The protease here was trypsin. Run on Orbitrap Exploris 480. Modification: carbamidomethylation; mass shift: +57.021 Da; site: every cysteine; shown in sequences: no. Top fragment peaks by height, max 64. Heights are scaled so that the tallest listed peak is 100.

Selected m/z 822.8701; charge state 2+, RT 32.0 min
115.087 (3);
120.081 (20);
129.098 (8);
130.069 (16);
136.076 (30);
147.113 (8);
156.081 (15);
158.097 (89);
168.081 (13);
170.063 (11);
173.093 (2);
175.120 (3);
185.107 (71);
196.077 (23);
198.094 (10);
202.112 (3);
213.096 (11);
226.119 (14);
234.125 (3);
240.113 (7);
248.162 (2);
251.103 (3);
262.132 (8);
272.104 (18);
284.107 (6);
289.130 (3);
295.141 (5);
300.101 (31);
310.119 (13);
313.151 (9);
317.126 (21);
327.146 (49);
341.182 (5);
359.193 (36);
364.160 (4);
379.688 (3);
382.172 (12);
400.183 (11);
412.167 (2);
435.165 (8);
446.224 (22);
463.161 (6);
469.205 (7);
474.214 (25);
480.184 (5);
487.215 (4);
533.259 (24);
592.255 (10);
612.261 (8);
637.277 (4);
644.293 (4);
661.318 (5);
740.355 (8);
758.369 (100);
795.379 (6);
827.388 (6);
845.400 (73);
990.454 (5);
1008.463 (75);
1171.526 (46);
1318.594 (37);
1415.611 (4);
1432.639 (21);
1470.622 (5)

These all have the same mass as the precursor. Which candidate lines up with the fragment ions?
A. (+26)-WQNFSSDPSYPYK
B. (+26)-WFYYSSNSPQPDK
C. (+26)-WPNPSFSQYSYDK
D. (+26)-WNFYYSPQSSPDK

Answer: D ((+26)-WNFYYSPQSSPDK). How many b and y ions does each candidate match? 2 for A, 3 for B, 2 for C and 15 for D.

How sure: probable
Annotation: y7 758.369 | y9 1008.463 | y8 845.400 | a1 185.107 | b2 327.146 | y10 1171.526 | y11 1318.594 | y3 359.193 | Y immonium 136.076 | b3 474.214 | y5 533.259 | y4 446.224 | y12 1432.639 | F immonium 120.081 | PQ internal 226.119 | b2-NH3 310.119 | SPQS internal 400.183 | SPQ internal 313.151 | y7-H2O 740.355 | y1 147.113 | PQSSPD internal 612.261 | y8-H2O 827.388 | y6 661.318 | y3-H2O 341.182 | y9-H2O 990.454 | SPQ-H2O internal 295.141 | b4 637.277 | y6-NH3 644.293 | y12-NH3 1415.611 | YS internal 251.103 | y7++ 379.688